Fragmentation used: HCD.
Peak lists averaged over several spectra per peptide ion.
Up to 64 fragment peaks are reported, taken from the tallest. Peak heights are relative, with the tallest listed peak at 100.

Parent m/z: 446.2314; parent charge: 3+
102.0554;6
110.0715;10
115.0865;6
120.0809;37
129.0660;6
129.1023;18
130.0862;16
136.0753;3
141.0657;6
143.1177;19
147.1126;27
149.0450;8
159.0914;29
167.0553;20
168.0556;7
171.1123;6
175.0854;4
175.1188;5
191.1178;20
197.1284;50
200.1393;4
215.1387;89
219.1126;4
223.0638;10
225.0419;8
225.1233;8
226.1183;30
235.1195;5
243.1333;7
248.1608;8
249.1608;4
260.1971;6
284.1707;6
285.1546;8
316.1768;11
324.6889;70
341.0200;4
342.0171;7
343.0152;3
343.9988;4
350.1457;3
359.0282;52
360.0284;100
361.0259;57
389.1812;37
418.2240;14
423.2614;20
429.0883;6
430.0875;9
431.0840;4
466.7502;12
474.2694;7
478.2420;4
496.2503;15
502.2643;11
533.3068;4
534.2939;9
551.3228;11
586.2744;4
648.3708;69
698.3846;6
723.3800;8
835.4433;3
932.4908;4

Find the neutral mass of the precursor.
A neutral mass of 1335.672 Da follows from (m/z − 1.00728) × 3.

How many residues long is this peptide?
Length: 11 residues.

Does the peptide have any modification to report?
No, none to report.

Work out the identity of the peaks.
y(1)+ +K at 147.1126, y(2)+ +T at 248.1608, y(6)+ at 698.3846, y(7)+ +H at 835.4433, y(7)++ at 418.2240, y(8)+ +P at 932.4908, y(8)++ at 466.7502, b(2)+ +AF at 219.1126, y(1)-H2O+ at 129.1023, y(1)-NH3+ at 130.0862, a(2)+ at 191.1178, Imm-H at 110.0715, Imm-F at 120.0809, Imm-W at 159.0914

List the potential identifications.
AFWPHDVHVTK
P(correct): 0.99

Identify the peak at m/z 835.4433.
The ion y(7)+ accounts for m/z 835.4433: the last 7 residues (HDVHVTK), charge 1+.